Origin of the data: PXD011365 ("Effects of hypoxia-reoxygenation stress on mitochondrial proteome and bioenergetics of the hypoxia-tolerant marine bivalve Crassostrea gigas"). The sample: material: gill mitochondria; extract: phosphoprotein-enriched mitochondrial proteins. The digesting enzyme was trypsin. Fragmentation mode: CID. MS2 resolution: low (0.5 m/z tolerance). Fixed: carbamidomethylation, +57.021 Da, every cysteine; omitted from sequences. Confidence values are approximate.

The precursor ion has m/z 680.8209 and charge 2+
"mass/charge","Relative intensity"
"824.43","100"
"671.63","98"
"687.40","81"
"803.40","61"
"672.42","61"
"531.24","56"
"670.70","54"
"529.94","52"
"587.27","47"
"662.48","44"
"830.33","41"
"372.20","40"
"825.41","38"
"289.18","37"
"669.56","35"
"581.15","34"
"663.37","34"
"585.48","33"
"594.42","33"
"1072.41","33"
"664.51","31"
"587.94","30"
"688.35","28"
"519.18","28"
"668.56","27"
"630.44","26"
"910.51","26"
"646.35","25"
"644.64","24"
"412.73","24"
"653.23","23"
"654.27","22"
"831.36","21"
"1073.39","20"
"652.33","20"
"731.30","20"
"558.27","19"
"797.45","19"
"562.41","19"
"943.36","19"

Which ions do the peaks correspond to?
y2 +NR (289.18), y4 +LE (531.24), y5 +V (630.44), y6 +G (687.40), y7 +H (824.43), y7²⁺ (412.73), y9²⁺ +SF (529.94), y10²⁺ +E (594.42), b6 (731.30), b7 +V (830.33), b8 +L (943.36), b9 +E (1072.41), b3-H2O (372.20), b4-H2O (519.18), p-H2O²⁺ (671.63), y6 iso1 (688.35), y7 iso1 (825.41), b7 iso1 (831.36), b9 iso1 (1073.39)

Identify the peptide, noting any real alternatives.
(ac)-MESFHGVLENR
Est. probability: 99%

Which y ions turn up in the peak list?
y2, y4, y5, y6, y7, y9 and y10.

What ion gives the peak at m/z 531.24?
m/z 531.24 represents y4, namely the last 4 residues (LENR), charge 1+.

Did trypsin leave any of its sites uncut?
No site was missed.